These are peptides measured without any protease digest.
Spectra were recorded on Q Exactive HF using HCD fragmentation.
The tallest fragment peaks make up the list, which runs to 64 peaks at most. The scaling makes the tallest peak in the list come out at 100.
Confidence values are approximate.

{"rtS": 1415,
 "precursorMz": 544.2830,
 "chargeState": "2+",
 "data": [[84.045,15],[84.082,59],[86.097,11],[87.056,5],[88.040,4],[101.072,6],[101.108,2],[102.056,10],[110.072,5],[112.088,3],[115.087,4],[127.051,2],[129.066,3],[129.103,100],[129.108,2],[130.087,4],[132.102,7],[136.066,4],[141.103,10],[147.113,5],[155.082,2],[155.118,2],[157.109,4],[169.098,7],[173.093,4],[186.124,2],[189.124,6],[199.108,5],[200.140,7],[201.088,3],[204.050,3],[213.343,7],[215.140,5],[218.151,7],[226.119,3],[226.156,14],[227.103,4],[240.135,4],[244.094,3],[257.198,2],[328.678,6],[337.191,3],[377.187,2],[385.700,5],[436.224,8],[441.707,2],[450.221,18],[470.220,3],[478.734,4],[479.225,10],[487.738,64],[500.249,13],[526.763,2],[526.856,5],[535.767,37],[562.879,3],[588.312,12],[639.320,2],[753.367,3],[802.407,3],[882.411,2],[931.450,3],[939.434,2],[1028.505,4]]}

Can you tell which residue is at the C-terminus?
Leucine or isoleucine, L/I.

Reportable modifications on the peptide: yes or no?
No reportable modification.

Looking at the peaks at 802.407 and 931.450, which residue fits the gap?
The step is 129.043; glutamate (E) has residue mass 129.043 and matches it.

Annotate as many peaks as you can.
84.045 imm E-H2O; 86.097 imm L/I; 87.056 imm N; 88.040 imm D; 102.056 imm E; 112.088 imm R-NH3; 132.102 y1; 189.124 y2; 328.678 b5^2+; 377.187 b6-NH3^2+; 385.700 b6^2+; 441.707 b7-NH3^2+; 450.221 b7^2+; 470.220 b8-NH3^2+; 478.734 b8^2+; 500.249 b4; 535.767 precursor-NH3^2+; 588.312 y5; 639.320 b5-NH3; 753.367 b6-NH3; 802.407 y7; 882.411 b7-NH3; 931.450 y8; 939.434 b8-NH3

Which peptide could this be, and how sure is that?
{"REVDRNEGL": "almost certain, 99%"}

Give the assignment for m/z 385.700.
The peak at m/z 385.700 is assigned to b6^2+, which represents the first 6 residues (REVDRN), charge 2+.

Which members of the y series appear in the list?
y1, y2, y5, y7 and y8.